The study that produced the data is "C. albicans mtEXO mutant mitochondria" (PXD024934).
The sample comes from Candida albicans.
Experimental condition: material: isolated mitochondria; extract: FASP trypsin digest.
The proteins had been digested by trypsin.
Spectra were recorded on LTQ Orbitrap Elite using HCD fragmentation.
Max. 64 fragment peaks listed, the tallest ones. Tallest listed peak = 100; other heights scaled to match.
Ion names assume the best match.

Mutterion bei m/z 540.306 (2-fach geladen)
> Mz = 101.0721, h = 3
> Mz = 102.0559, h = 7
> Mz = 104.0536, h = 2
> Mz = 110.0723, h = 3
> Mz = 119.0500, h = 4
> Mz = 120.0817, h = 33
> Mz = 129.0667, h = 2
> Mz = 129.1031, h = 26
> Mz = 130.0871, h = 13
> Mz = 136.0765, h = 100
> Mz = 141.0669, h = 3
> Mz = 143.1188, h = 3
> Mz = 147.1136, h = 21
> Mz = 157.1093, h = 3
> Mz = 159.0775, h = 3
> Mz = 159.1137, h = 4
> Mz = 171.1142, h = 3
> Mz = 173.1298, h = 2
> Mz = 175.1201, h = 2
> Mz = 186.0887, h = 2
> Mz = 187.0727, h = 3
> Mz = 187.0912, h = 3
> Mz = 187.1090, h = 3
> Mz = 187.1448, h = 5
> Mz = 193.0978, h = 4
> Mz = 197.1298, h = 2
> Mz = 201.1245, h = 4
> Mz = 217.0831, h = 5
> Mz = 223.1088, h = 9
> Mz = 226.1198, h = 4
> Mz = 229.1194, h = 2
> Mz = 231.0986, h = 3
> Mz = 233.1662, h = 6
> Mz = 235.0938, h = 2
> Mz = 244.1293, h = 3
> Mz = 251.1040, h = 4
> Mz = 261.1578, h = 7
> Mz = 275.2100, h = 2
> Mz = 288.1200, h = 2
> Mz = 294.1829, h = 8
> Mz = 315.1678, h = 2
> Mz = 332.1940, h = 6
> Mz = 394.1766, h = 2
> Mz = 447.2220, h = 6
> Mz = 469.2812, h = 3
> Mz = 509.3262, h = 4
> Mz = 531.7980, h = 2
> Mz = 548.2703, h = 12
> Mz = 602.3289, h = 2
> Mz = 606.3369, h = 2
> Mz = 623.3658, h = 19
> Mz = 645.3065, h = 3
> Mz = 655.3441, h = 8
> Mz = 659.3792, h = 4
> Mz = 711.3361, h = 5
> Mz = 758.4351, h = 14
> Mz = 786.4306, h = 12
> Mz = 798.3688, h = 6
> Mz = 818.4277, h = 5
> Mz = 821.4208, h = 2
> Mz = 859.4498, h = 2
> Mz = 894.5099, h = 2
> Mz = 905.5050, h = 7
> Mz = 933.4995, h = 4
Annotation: 120.0817 -> immonium F, 129.1031 -> y1-18, 130.0871 -> y1-17, 136.0765 -> immonium Y, 147.1136 -> y1, 186.0887 -> int(AN), 294.1829 -> y2, 509.3262 -> b5, 531.7980 -> p-17^2, 606.3369 -> b6-17, 623.3658 -> b6, 758.4351 -> a7, 786.4306 -> b7, 905.5050 -> a8, 933.4995 -> b8
Peptide: RPIAANYFK
Confidence in the match: 98%
PTMs: none
Formula: C51H78N14O12
Theoretical neutral mass: 1078.5924 Da
Share of listed intensity explained: 58%
Bond coverage: 4 of 8
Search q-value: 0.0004
Protein match: Medium-chain fatty acid-CoA ligase (FAA21, A0A1D8PJI7)
Residues: 692-700